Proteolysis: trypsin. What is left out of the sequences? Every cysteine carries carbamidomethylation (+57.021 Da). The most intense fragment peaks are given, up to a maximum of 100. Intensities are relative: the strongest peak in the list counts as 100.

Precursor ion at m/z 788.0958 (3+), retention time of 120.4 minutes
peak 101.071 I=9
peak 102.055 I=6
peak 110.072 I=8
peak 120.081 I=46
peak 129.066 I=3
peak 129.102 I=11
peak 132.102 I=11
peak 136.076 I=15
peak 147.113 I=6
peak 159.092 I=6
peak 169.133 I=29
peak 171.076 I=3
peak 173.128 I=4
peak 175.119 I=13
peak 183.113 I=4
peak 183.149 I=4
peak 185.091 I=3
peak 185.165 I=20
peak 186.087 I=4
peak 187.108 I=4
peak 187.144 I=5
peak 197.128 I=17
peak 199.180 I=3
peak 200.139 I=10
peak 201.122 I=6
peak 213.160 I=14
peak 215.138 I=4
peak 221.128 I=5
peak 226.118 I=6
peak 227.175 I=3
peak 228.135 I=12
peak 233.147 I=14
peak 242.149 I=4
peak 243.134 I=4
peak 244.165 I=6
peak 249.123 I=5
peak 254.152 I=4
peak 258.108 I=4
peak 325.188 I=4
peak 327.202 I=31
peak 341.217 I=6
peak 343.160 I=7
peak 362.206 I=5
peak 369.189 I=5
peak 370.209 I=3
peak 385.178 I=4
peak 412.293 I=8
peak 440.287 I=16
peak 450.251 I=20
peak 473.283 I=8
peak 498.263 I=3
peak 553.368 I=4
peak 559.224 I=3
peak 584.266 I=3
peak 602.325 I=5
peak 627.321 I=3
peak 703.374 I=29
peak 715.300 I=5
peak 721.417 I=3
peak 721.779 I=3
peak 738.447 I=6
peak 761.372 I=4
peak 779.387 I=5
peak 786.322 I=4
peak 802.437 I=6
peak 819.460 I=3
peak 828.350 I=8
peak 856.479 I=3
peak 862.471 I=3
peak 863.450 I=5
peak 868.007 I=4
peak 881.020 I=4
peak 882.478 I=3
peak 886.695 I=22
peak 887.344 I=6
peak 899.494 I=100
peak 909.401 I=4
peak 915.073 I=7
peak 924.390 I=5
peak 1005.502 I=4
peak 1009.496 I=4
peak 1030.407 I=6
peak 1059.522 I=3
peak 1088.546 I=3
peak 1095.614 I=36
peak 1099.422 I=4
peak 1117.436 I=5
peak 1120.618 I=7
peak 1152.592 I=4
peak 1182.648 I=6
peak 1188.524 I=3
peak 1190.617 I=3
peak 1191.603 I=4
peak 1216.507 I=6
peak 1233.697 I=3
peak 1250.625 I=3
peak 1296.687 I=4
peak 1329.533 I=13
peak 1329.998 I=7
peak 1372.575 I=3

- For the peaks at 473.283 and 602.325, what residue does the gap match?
  With a residue mass of 129.043, glutamate (E) matches the gap of 129.042.

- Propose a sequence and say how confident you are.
  VINIINAAQENSPVPVTEALNR
Conf.: almost certain, 99%

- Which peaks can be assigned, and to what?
  101.071 [imm(Q)], 102.055 [imm(E)], 175.119 [y1+], 185.165 [a2+], 213.160 [b2+], 327.202 [b3+], 341.217 [int. INI], 370.209 [int. INAA], 412.293 [a4+], 440.287 [b4+], 450.251 [y8++], 473.283 [y4+], 553.368 [b5+], 602.325 [y5+], 703.374 [y6+], 721.417 [b7-NH3+], 738.447 [b7+], 802.437 [y7+], 899.494 [y8+], 1095.614 [y10+], 1182.648 [y11+], 1296.687 [y12+]

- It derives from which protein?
  High affinity cAMP-specific and IBMX-insensitive 3',5'-cyclic phosphodiesterase 8A (Pde8a, O88502), residues 392 to 413.